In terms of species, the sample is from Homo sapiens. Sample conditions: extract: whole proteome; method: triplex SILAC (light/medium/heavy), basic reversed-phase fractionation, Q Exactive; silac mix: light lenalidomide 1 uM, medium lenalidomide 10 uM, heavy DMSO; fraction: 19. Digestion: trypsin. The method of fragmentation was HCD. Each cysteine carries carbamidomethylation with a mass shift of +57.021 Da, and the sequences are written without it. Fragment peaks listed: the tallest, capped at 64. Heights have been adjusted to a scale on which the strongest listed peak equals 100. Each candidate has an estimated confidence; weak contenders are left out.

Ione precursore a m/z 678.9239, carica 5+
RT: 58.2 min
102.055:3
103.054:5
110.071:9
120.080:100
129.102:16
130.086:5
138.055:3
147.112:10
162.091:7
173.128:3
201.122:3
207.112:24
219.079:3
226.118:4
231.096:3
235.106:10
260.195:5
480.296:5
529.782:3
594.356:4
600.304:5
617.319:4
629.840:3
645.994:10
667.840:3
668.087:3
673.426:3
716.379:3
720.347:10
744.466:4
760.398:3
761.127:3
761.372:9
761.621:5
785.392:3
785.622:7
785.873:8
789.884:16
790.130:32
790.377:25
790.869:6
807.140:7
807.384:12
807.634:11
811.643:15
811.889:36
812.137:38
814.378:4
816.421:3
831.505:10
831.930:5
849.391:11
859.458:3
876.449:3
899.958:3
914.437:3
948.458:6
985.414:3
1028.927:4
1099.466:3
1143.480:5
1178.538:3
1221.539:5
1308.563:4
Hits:
* FSDTTQDREIFDHHTEEDIDKSANSVLIK [highly likely, 90%]
Monoisotopic mass: 3389.6012 Da; Error: -5.3 ppm; Matched intensity: 39%; Bonds covered: 11 of 28; From protein: Outer kinetochore KNL1 complex subunit KNL1 (KNL1, Q8NG31); Observed mass: 3389.583 Da; Order not fixed by the main ion series: F1-S2, D3-D12, H14-E16, E17-D18, I19-D20, N24-L27
Assignments:
102.055,E immonium
110.071,H immonium
120.080,F immonium
129.102,y1-18
130.086,y1-17
147.112,y1
207.112,a2
235.106,b2
260.195,y2
480.296,y9^2
594.356,y11^2
600.304,y16^3
645.994,y17^3
673.426,y6
716.379,y13^2
744.466,y7
831.505,y8
899.958,y16^2